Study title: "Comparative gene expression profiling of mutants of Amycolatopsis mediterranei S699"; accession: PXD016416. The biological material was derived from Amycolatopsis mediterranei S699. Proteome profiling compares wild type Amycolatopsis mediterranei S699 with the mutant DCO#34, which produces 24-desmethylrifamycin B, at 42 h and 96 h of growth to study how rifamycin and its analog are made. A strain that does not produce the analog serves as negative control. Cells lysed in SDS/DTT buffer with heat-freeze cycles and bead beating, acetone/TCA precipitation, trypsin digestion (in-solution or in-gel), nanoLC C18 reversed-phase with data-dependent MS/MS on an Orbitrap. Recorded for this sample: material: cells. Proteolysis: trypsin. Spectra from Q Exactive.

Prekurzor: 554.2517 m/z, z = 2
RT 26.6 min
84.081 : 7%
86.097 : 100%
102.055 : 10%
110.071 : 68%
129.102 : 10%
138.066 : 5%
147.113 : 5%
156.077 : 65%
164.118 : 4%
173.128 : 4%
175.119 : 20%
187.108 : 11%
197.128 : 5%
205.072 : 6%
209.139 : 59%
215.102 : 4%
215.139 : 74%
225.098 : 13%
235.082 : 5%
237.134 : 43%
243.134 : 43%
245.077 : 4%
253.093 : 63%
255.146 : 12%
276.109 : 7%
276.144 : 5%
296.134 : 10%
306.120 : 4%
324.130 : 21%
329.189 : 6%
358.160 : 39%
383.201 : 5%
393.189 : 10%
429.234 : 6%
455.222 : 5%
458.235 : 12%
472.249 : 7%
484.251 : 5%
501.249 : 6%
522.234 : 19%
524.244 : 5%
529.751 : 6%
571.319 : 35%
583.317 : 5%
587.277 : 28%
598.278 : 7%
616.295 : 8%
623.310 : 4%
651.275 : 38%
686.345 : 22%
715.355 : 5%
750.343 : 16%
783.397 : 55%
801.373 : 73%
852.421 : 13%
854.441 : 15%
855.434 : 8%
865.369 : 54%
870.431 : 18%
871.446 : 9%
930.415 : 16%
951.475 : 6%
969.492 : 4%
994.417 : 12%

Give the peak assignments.
86.097: Imm-L/I | 215.139: a2 | 801.373: y7-64 | 865.369: y7 | 243.134: b2 | 358.160: b3 | 651.275: y5 | 587.277: y5-64 | 686.345: y6-64 | 175.119: y1 | 522.234: y4 | 930.415: y8-64 | 750.343: y6 | 994.417: y8 | 458.235: y4-64 | 393.189: y3 | 102.055: Imm-E

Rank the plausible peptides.
LEDVEEAM(ox)R
Match confidence: confident
Alternatives: nothing close

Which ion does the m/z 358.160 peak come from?
Ion: b3. m/z: 358.160. Corresponds to the first 3 residues (LED), charge 1+.

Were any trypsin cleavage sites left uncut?
There are none.

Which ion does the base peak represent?
The peak at m/z 86.097 is Imm-L/I: the immonium ion of leucine or isoleucine.

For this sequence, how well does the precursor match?
With a calculated m/z of 554.2530, the error comes to -2.3 ppm.